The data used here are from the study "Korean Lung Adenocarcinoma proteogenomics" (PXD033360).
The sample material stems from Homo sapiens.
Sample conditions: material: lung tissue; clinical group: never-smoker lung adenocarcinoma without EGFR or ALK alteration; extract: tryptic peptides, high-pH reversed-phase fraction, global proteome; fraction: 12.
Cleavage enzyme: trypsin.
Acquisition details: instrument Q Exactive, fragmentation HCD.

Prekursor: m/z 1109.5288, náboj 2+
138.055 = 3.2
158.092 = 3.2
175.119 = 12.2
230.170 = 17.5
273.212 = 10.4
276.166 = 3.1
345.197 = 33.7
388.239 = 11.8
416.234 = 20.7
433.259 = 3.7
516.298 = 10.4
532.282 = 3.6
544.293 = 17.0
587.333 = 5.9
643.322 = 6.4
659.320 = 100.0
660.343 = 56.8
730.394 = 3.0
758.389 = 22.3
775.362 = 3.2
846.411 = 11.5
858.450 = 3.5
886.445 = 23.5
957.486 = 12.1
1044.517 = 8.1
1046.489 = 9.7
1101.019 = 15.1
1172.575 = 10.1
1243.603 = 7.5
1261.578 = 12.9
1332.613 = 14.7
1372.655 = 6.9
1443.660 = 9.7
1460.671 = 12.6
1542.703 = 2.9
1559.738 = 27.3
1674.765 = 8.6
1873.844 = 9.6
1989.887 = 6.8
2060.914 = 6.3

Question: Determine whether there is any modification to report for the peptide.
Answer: Modified: yes (a TMT 6/10/11-plex tag on the N-terminus).

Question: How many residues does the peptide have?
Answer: 18 residues long.

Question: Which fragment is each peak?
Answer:
* 158.092 = y1-17
* 175.119 = y1
* 230.170 = tag ion
* 276.166 = y2
* 345.197 = b1
* 388.239 = a2
* 416.234 = b2
* 516.298 = a3
* 532.282 = y4
* 544.293 = b3
* 643.322 = y5-17
* 659.320 = b4
* 660.343 = y5
* 730.394 = a5
* 758.389 = b5
* 775.362 = y6
* 846.411 = y7
* 858.450 = a6
* 886.445 = b6
* 957.486 = b7
* 1044.517 = b8
* 1046.489 = y9
* 1101.019 = precursor-17^2+
* 1172.575 = b9
* 1243.603 = b10
* 1261.578 = y11
* 1332.613 = y12
* 1372.655 = b11
* 1460.671 = y13
* 1542.703 = y14-17
* 1559.738 = y14
* 1674.765 = y15

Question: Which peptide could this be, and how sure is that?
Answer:
1) [+229.1629]-DAQDVQASQAEADQQQTR | secure

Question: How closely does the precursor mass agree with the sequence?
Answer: The calculated m/z equals 1109.5303; accordingly, the error equals -1.4 ppm.

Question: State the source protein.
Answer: Ribosome-binding protein 1 (RRBP1, Q9P2E9), residues 971 to 988.

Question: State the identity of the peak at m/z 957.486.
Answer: m/z 957.486 is assigned as b7, that is, the first 7 residues (DAQDVQA), charge 1+.